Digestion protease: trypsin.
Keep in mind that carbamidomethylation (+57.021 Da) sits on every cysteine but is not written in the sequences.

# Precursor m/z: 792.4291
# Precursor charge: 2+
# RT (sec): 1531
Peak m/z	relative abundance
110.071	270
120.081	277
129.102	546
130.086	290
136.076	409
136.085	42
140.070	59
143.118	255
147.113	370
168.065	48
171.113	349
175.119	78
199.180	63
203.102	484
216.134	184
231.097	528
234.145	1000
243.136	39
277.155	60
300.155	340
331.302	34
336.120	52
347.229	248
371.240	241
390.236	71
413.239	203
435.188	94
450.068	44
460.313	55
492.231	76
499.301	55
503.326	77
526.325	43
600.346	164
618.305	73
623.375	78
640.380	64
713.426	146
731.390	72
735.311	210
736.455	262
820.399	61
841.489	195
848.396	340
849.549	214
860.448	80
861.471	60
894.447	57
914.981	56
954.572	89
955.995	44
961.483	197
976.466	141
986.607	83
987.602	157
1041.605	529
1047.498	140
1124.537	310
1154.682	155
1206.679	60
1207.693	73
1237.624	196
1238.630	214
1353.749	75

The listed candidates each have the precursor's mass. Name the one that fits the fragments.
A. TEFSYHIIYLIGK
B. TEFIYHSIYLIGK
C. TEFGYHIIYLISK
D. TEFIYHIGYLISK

Result: C, TEFGYHIIYLISK.

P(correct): 0.99
Peak annotations: 110.071: imm H, 120.081: imm F, 129.102: y(1)-H2O, 130.086: y(1)-NH3, 136.076: imm Y, 147.113: y(1), 203.102: a(2), 216.134: y(2)-H2O, 231.097: b(2), 234.145: y(2), 277.155: int(IY), 347.229: y(3), 390.236: int(IIY), 435.188: b(4), 460.313: y(4), 503.326: int(IIYL), 623.375: y(5), 735.311: b(6), 736.455: y(6), 820.399: a(7), 848.396: b(7), 849.549: y(7), 961.483: b(8), 986.607: y(8), 1124.537: b(9), 1206.679: y(10), 1207.693: y(10)+i, 1237.624: b(10), 1238.630: b(10)+i, 1353.749: y(11)